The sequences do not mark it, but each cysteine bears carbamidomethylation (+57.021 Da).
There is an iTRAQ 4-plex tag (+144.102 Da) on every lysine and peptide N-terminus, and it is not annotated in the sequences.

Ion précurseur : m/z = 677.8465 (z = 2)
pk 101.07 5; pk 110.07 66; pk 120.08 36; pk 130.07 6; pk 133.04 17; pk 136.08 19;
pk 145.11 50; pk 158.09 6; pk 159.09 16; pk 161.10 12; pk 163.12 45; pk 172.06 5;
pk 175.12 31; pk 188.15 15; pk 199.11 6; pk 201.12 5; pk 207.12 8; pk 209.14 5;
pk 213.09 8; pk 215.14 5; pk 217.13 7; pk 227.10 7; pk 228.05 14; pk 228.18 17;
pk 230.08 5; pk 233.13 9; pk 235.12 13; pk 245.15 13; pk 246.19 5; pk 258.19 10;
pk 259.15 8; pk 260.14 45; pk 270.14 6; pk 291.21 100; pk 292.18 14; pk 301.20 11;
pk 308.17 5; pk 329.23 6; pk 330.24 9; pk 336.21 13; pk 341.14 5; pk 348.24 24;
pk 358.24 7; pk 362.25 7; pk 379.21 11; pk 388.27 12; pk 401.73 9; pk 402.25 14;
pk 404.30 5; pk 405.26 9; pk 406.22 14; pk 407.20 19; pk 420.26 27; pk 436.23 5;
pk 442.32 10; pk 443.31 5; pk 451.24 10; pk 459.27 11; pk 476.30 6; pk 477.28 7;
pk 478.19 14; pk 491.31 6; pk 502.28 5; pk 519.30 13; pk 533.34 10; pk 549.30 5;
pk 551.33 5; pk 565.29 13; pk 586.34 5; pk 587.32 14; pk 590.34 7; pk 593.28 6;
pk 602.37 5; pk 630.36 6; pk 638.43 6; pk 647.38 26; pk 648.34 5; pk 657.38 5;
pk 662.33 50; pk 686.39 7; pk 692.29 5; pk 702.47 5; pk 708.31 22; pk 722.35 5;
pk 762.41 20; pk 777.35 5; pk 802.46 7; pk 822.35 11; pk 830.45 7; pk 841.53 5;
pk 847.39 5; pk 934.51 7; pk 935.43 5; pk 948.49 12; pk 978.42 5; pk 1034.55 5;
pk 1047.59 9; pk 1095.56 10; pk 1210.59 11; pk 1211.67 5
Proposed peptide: DFWDNLEK (firm, 99%)
Chemical formula: C57[13C]6H91N13[15N]2O18
Explained intensity: 36%
Bond coverage: 7 of 7
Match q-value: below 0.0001
Source protein: Apolipoprotein A-I (Apoa1, Q00623)
Measured neutral mass: 1353.678 Da
Ions assigned: 120.08 (F immonium), 145.11 (cleaved tag), 159.09 (W immonium), 260.14 (b1), 291.21 (y1), 379.21 (a2), 402.25 (y2-H2O), 407.20 (b2), 420.26 (y2), 533.34 (y3), 565.29 (a3), 593.28 (b3), 630.36 (y4-NH3), 647.38 (y4), 708.31 (b4), 762.41 (y5), 822.35 (b5), 935.43 (b6), 948.49 (y6), 1095.56 (y7)

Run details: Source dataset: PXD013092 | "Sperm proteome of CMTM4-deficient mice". Source species: Mus musculus. The peptides come from proteins digested with trypsin. Mass spectrometer: Q Exactive.